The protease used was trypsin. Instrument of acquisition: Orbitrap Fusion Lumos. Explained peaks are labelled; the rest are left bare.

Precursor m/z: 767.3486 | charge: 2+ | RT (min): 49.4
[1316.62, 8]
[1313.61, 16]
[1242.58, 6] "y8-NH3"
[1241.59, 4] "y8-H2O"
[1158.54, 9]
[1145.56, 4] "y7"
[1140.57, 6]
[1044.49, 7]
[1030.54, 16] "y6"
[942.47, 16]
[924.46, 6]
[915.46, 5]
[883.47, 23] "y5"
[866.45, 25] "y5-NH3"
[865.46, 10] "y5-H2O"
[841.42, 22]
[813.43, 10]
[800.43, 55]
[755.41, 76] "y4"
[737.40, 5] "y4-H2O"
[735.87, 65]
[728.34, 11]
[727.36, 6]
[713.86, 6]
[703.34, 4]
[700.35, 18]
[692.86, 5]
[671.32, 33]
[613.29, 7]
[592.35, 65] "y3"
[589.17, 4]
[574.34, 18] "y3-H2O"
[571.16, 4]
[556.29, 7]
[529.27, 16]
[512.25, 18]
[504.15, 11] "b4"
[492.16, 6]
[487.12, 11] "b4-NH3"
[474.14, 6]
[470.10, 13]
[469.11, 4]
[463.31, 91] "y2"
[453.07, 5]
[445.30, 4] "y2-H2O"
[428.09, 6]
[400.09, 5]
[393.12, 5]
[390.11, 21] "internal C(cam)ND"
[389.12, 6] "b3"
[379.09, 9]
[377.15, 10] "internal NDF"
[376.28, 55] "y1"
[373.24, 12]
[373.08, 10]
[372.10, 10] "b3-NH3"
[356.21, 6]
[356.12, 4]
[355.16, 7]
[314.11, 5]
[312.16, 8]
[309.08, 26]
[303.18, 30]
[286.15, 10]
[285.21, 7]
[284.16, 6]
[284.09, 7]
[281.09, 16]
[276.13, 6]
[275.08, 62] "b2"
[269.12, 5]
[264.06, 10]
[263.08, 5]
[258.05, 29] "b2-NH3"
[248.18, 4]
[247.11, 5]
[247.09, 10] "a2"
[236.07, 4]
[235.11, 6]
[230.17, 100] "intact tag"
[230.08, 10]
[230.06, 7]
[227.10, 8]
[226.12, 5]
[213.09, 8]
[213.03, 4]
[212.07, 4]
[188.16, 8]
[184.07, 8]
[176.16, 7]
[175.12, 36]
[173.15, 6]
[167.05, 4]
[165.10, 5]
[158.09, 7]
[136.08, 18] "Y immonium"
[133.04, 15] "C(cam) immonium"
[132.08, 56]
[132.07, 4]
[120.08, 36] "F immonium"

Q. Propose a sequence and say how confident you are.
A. NC(cam)NDFQYESK(tmt) (confident)

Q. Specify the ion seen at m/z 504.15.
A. m/z 504.15 is labelled b4, which refers to the first 4 residues (NCND), charge 1+.